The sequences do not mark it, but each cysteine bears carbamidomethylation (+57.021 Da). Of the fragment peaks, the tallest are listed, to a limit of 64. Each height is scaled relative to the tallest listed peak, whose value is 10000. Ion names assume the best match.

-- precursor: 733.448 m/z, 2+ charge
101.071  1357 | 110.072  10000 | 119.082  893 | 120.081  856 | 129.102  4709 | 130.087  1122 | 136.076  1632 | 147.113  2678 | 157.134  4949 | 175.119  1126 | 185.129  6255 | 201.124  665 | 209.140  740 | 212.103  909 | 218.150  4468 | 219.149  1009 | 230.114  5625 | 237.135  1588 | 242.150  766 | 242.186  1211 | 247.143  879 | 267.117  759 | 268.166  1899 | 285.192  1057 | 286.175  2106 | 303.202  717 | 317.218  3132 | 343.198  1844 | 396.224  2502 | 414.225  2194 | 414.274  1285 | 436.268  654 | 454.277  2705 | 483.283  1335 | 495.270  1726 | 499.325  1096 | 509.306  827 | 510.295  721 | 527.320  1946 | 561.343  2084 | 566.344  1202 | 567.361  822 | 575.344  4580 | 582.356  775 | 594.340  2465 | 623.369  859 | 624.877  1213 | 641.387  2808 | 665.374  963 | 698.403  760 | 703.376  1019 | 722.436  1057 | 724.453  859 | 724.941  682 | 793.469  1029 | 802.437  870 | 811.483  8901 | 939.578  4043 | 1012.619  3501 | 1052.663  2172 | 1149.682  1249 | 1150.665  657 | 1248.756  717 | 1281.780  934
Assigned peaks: 110.072 is immonium H, 811.483 is y(7), 185.129 is b(2), 230.114 is internal TQ, 157.134 is a(2), 129.102 is y(1)-H2O, 575.344 is b(10)^2, 218.150 is y(2), 939.578 is y(8), 1012.619 is b(9), 317.218 is y(3), 641.387 is y(11)^2, 454.277 is y(4), 147.113 is y(1), 396.224 is b(4)-H2O, 594.340 is internal PFIHV, 1052.663 is y(9), 286.175 is b(3), 527.320 is b(5), 268.166 is b(3)-H2O, 343.198 is internal LTQ, 495.270 is internal PFIH, 237.135 is internal HV, 101.071 is immonium Q, 1149.682 is b(10), 624.877 is b(11)^2, 242.186 is internal LK, 130.087 is y(1)-NH3, 499.325 is a(5), 665.374 is internal PFIHVA, 1281.780 is y(11), 212.103 is internal TQ-H2O, 120.081 is immonium F, 509.306 is b(5)-H2O, 567.361 is y(5), 582.356 is y(10)-NH3^2, 242.150 is internal QL, 209.140 is internal HV-CO, 510.295 is b(5)-NH3, 1248.756 is b(11), 724.941 is precursor-NH3^2, 201.124 is y(2)-NH3, 436.268 is y(4)-H2O
Top hit: ALTQLKPFIHVAK
Probability correct: 99%
Modified residues: none | Elemental formula: C70H116N18O16 | Share of listed intensity explained: 82% | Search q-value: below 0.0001 | Organism: Myxococcus xanthus | Neutral mass: 1464.881 Da | Order taken from the database: A1-L2, P7-F8

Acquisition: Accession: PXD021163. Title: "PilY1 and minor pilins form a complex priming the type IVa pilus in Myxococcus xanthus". Sample origin: Myxococcus xanthus DK 1622. Conditions of this sample: strain: DK1622 derivative. Digestion protease: trypsin. Mass spectrometer: Q Exactive.